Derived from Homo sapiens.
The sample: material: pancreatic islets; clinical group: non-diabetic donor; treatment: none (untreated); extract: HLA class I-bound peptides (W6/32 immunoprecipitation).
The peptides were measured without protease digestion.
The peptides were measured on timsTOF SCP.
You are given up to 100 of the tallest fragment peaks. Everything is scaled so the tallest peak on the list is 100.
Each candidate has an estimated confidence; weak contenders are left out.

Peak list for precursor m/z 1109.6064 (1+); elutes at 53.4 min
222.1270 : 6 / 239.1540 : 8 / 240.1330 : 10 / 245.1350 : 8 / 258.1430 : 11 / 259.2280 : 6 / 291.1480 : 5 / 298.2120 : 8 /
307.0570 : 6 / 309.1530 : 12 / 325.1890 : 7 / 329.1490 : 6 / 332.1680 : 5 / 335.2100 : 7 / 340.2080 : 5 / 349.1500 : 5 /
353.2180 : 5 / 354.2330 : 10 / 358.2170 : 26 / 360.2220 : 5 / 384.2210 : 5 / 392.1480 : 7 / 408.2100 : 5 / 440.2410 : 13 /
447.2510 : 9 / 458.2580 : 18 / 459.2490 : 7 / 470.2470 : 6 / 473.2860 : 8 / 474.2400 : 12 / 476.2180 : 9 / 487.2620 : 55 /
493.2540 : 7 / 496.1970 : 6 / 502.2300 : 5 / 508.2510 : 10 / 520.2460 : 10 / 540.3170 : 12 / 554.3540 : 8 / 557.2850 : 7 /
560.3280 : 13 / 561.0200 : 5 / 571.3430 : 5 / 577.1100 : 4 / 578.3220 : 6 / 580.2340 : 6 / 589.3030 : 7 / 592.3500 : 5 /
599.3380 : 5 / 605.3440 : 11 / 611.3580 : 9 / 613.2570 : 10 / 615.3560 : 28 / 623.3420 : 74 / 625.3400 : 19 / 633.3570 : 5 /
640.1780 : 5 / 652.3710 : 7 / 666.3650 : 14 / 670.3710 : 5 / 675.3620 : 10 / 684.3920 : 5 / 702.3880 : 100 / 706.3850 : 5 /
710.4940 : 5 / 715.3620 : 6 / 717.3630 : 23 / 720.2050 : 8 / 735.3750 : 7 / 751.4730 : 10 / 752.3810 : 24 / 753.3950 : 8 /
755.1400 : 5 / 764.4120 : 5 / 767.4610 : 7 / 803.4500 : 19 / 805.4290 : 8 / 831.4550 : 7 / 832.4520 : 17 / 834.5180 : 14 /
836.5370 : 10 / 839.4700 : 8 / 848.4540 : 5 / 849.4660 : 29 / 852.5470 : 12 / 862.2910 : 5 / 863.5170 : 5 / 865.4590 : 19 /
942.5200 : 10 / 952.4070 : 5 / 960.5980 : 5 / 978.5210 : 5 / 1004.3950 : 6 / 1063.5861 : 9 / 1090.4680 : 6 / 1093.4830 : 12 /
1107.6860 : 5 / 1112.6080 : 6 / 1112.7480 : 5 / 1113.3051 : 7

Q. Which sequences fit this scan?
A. MLLEKSFEL (confidence 0.99)

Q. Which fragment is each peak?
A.
245.14 b2
358.22 b3
408.21 y3
458.26 int LEKS
487.26 b4
605.34 y5-H2O
615.36 b5
623.34 y5
684.39 b6-H2O
702.39 b6
735.38 y6-NH3
752.38 y6
753.40 y6 M+1
831.46 b7-H2O
832.45 b7-NH3
848.45 y7-NH3
849.47 b7
865.46 y7
978.52 b8

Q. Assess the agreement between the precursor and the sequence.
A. That is an error of +13.8 ppm, since the calculated m/z is 1109.5911.